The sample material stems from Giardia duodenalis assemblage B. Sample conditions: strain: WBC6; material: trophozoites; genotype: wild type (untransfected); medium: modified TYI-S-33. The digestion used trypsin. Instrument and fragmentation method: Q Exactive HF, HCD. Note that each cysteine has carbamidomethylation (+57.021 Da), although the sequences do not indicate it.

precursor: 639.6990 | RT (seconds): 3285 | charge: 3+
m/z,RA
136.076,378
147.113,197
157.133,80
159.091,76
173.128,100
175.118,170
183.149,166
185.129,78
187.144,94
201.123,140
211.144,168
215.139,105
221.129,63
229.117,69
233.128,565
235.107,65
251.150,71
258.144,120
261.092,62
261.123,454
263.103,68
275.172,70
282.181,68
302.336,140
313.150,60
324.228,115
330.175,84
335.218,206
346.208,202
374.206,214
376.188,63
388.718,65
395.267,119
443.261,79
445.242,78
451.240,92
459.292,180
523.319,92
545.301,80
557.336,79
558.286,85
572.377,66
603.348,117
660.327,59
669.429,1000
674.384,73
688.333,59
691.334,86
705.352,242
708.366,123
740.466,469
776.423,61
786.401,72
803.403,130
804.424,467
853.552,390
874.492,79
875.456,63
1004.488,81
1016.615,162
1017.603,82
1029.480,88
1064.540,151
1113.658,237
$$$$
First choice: SNKIDFVPYLAPLLAQK
Chance of being right: 99%
Share of listed intensity explained: 77%
Bond coverage: 14 of 16
Measured neutral mass: 1916.075 Da
Peaks accounted for: 147.113 y1; 275.172 y2; 346.208 y3; 459.292 y4; 572.377 y5; 669.429 y6; 335.218 y6++; 740.466 y7; 853.552 y8; 1016.615 y9; 1113.658 y10; 557.336 y10++; 330.175 b3; 443.261 b4; 558.286 b5; 705.352 b6; 804.424 b7; 451.240 b8++; 1064.540 b9; 258.144 y2-NH3; 313.150 b3-NH3; 688.333 b6-NH3; 157.133 internal-LA-CO; 183.149 internal-PL-CO; 185.129 internal-LA; 201.123 internal-ID-CO; 211.144 internal-PL; 229.117 internal-ID; 233.128 internal-PY-CO; 235.107 internal-DF-CO; 261.123 internal-PY; 263.103 internal-DF; 282.181 internal-LAP; 324.228 internal-PLL; 374.206 internal-PYL; 376.188 internal-IDF; 395.267 internal-LAPL; 445.242 internal-PYLA; 136.076 Imm-Y